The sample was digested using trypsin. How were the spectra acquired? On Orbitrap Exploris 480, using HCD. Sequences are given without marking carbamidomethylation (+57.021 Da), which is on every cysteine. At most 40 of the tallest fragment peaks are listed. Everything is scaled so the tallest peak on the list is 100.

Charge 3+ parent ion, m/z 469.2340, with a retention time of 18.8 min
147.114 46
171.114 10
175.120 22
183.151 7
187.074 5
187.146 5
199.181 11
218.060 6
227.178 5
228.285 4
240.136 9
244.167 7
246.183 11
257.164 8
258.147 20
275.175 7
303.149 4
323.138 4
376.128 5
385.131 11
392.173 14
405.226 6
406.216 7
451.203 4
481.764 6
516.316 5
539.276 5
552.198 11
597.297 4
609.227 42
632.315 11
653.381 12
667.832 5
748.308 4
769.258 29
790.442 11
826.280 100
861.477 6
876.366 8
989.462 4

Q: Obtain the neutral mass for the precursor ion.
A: 1404.680 Da, obtained as 3 × (m/z − 1.00728).

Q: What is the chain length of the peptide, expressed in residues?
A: 13 residues.

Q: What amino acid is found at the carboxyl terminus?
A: Lysine, symbol K.

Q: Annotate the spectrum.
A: y1 (147.114) | y2-H2O (257.164) | y2-NH3 (258.147) | y2 (275.175) | y8++ (481.764) | y4 (516.316) | y9++ (539.276) | y11++ (632.315) | y5 (653.381) | y12++ (667.832) | y6 (790.442) | y7 (861.477)

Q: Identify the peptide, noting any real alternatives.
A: AAADDTAHHQLQK (near certain)

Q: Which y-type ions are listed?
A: y1, y2, y4, y5, y6, y7, y8, y9, y11 and y12.

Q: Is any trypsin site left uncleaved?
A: None present.

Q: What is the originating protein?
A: Rap-GAP domain-containing protein (A0A8R2M2V0), residues 1475 to 1487; number of other genes with the same peptide: 3.